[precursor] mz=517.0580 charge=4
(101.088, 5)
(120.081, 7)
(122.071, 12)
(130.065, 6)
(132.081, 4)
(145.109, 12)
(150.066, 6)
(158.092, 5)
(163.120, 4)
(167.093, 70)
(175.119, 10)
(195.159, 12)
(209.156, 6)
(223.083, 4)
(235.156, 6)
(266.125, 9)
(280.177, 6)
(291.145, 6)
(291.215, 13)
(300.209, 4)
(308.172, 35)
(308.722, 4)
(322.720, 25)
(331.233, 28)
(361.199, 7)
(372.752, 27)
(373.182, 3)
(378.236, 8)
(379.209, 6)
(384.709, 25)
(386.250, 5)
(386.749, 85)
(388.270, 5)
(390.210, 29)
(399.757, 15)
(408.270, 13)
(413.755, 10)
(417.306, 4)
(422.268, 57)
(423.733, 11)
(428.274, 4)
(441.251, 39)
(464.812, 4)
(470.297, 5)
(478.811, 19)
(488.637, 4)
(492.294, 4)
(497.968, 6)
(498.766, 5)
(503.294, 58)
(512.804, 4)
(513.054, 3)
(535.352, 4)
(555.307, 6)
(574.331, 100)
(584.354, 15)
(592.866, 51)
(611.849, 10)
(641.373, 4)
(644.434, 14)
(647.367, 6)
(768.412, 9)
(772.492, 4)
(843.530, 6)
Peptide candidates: {"[+144.1021]-K[+144.1021]LNQALLDLH[+57.0215]ALGSAR": "90%"}
Modifications: an iTRAQ 4-plex tag on the N-terminus, an iTRAQ 4-plex tag on K1 and carbamidomethylation on H10 | Elemental formula: C85[13C]6H157N27[15N]2O25 | Theoretical neutral mass: 2064.2047 Da | Share of listed intensity explained: 71% | Bond coverage: 12 of 15 | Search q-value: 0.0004 | Order taken from the database: L2-N3, G13-A15
Fragment assignments:
mz,ion
145.11,tag ion
158.09,y1-NH3
175.12,y1
209.16,b1 2+
266.13,internal-H[+57.0215]A
280.18,internal-LH[+57.0215]-CO
308.17,internal-LH[+57.0215]
322.72,b3 2+
373.18,y4-NH3
378.24,b4-NH3 2+
379.21,internal-LH[+57.0215]A
384.71,y7 2+
386.75,b4 2+
390.21,y4
413.76,b5-NH3 2+
417.31,b1
422.27,b5 2+
441.25,y8 2+
470.30,b6-NH3 2+
478.81,b6 2+
492.29,internal-LH[+57.0215]AL
497.97,b10 3+
498.77,y9 2+
503.29,y5
512.80,precursor-NH3 4+
513.05,precursor-NH3 4+ iso1
535.35,b7 2+
555.31,y10 2+
574.33,y6
584.35,b8-NH3 2+
592.87,b8 2+
611.85,y11 2+
644.43,b3
647.37,y12 2+
768.41,y7
772.49,b4
843.53,b5

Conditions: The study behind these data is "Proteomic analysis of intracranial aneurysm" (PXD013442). The sample derives from Homo sapiens. Conditions of this sample: material: brain vessel tissue; groups in itraq mix: control and three intracranial aneurysm subgroups (pooled). Protein cleavage by trypsin. The peptide ions were fragmented by HCD; the mass spectrometer was LTQ Orbitrap.